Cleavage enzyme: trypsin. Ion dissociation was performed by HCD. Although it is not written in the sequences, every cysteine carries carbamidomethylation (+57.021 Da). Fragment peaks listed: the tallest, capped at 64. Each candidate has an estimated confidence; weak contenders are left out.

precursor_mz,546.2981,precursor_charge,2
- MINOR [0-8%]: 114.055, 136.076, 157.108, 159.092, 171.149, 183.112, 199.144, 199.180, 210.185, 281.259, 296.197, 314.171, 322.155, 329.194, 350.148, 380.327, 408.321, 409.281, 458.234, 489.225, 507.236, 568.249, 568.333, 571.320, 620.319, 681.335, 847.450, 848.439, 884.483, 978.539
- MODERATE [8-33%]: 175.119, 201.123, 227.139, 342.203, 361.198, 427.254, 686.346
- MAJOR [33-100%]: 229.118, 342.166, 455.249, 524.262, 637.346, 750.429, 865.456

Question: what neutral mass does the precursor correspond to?
It is 1090.582 Da, since (m/z − 1.00728) × 2 gives that value.

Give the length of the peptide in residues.
It contains 8 residues.

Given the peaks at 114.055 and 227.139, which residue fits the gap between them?
The step is 113.084; leucine or isoleucine (L/I) has residue mass 113.084 and matches it.

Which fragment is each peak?
114.06 (b1), 136.08 (immonium Y), 157.11 (y1-H2O), 159.09 (immonium W), 175.12 (y1), 199.14 (a2), 201.12 (internal-ID-CO), 227.14 (b2), 229.12 (internal-ID), 314.17 (a3), 322.16 (internal-YW-CO), 342.17 (b3), 342.20 (internal-IDL), 350.15 (internal-YW), 361.20 (y2), 427.25 (a4), 455.25 (b4), 507.24 (y3-NH3), 524.26 (y3), 568.33 (b5), 620.32 (y4-NH3), 637.35 (y4), 750.43 (y5), 847.45 (y6-H2O), 865.46 (y6), 978.54 (y7)

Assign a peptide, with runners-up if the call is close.
* (ac)-AIDLLYWR (prob. 99%)

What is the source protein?
Reticulon-1 (RTN1, Q16799), residues 589 to 596.

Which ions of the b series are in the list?
b1, b2, b3, b4 and b5.

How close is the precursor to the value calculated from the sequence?
Error in ppm: +0.5 (calculated m/z 546.2978).